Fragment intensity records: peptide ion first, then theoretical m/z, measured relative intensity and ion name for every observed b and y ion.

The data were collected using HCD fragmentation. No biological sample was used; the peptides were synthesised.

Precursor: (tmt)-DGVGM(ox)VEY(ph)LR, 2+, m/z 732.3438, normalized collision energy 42
175.119 [100] "y1"
345.197 [63] "b1"
402.219 [45] "b2"
558.308 [45] "b4"
531.233 [34] "y3"
501.287 [32] "b3"
759.344 [19] "y5"
288.203 [11] "y2"
705.344 [11] "b5"
804.412 [4] "b6"
933.455 [4] "b7"
1119.490 [2] "y9"

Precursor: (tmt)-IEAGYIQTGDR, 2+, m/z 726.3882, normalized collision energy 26
175.119 [100] "y1"
1277.657 [88] "b10"
1109.522 [80] "y10"
343.254 [51] "b1"
472.297 [47] "b2"
980.480 [44] "y9"
876.503 [36] "b6"
1004.561 [35] "b7"
763.419 [34] "b5"
543.334 [24] "b3"
909.442 [24] "y8"
448.215 [13] "y4"
1105.609 [13] "b8"
576.274 [12] "y5"
347.167 [9] "y3"
600.355 [9] "b4"
689.358 [8] "y6"
852.421 [6] "y7"

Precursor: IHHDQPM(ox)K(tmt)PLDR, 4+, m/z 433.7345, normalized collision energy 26
551.318 [100] "y7++"
500.283 [98] "y4"
367.881 [71] "y7+++"
429.274 [63] "y5++"
540.282 [55] "y11+++"
316.151 [45] "b5++"
631.295 [33] "b5"
250.645 [27] "y4++"
502.792 [25] "y6++"
175.119 [24] "y1"
494.596 [24] "y10+++"
251.150 [20] "b2"
364.677 [19] "b6++"
411.552 [16] "b8+++"
438.195 [13] "b7++"
388.209 [12] "b3"
672.861 [11] "y9++"
252.122 [9] "b4++"
403.230 [8] "y3"
616.824 [8] "b8++"
615.347 [5] "y8++"
290.146 [3] "y2"
741.390 [2] "y10++"

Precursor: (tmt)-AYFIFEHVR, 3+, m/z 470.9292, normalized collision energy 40
464.271 [100] "b2"
611.339 [62] "b3"
301.207 [46] "b1"
687.357 [33] "y5"
411.246 [30] "y3"
175.119 [26] "y1"
540.289 [22] "y4"
274.187 [13] "y2"
724.423 [11] "b4"
206.127 [9] "y3++"
800.441 [5] "y6"
344.182 [2] "y5++"

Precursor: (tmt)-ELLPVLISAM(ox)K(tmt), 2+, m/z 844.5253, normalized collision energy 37
585.381 [100] "b3"
472.297 [85] "b2"
359.213 [45] "b1"
1103.670 [23] "y8"
376.276 [20] "y1"
781.502 [19] "b5"
894.586 [18] "b6"
681.380 [11] "y4"
1007.670 [11] "b7"
794.464 [6] "y5"
682.434 [5] "b4"
907.548 [5] "y6"
594.348 [4] "y3"
1094.702 [4] "b8"
523.311 [3] "y2"
1216.754 [3] "y9"
1006.617 [2] "y7"
1165.739 [2] "b9"
552.338 [1] "y8++"
1329.838 [1] "y10"

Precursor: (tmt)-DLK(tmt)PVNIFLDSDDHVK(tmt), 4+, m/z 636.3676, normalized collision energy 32
376.276 [100] "y1"
966.030 [95] "b13++"
807.487 [80] "b10++"
475.344 [76] "y2"
465.248 [67] "y6++"
619.897 [55] "b7++"
690.042 [52] "b14+++"
364.219 [51] "y4++"
306.705 [50] "y3++"
908.516 [50] "b12++"
693.431 [48] "b8++"
563.355 [40] "b6++"
408.273 [30] "b3++"
749.974 [22] "b9++"
723.065 [19] "b15+++"
612.403 [14] "y3"
506.334 [13] "b5++"
345.197 [12] "b1"
733.424 [12] "y15+++"
727.430 [10] "y4"
864.462 [10] "y13++"
522.762 [9] "y7++"
652.838 [9] "y9++"
1044.516 [9] "y7"
421.732 [6] "y5++"
579.304 [6] "y8++"
766.401 [6] "y11++"
851.003 [6] "b11++"
929.489 [6] "y6"
815.539 [5] "b3"
842.457 [5] "y5"
1157.600 [5] "y8"
458.281 [4] "b2"
695.730 [3] "y14+++"
709.380 [3] "y10++"
1034.559 [2] "b14++"
1304.668 [2] "y9"

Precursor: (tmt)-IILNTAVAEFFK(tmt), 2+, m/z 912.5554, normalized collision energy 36
343.254 [100] "b1"
456.338 [79] "b2"
870.492 [47] "y5"
569.422 [45] "b3"
683.465 [40] "b4"
376.276 [39] "y1"
670.413 [34] "y3"
1255.688 [33] "y9"
855.550 [31] "b6"
969.561 [31] "y6"
523.344 [30] "y2"
1368.772 [28] "y10"
1141.646 [26] "y8"
784.513 [23] "b5"
954.619 [23] "b7"
1040.598 [22] "y7"
799.455 [20] "y4"
1481.857 [20] "y11"
1154.698 [19] "b9"
1025.656 [14] "b8"
1301.767 [9] "b10"
1448.835 [6] "b11"